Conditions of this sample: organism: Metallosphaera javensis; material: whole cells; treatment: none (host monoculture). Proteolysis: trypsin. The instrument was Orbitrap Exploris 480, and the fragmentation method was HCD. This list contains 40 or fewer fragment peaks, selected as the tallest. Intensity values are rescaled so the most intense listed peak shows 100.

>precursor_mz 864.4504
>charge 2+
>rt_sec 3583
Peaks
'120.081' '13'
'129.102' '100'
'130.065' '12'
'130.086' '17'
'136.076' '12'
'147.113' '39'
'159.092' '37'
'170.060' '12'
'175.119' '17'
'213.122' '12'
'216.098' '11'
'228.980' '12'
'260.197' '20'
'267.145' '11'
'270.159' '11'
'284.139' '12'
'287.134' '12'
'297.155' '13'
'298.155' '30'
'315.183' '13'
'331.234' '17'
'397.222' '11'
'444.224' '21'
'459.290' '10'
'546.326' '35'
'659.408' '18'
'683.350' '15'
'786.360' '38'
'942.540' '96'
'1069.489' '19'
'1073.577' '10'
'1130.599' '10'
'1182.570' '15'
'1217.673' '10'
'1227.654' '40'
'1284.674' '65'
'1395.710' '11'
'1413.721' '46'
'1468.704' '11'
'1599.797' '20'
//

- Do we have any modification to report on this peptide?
  No, none to report.

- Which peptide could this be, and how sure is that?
  KWEGPGMPWLSQALK - very high, 99%

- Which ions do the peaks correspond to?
  129.102 = y_1-H2O | 130.086 = y_1-NH3 | 147.113 = y_1 | 159.092 = Imm-W | 216.098 = int. SQ | 260.197 = y_2 | 284.139 = int. PW | 287.134 = int. SQA | 298.155 = b_2-NH3 | 315.183 = b_2 | 331.234 = y_3 | 397.222 = int. PWL | 444.224 = b_3 | 459.290 = y_4 | 546.326 = y_5 | 659.408 = y_6 | 683.350 = int. PWLSQA | 786.360 = b_7 | 942.540 = y_8 | 1069.489 = b_9 | 1073.577 = y_9 | 1130.599 = y_10 | 1182.570 = b_10 | 1227.654 = y_11 | 1284.674 = y_12 | 1395.710 = y_13-H2O | 1413.721 = y_13 | 1468.704 = b_13 | 1599.797 = y_14

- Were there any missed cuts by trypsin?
  1 missed, following K1.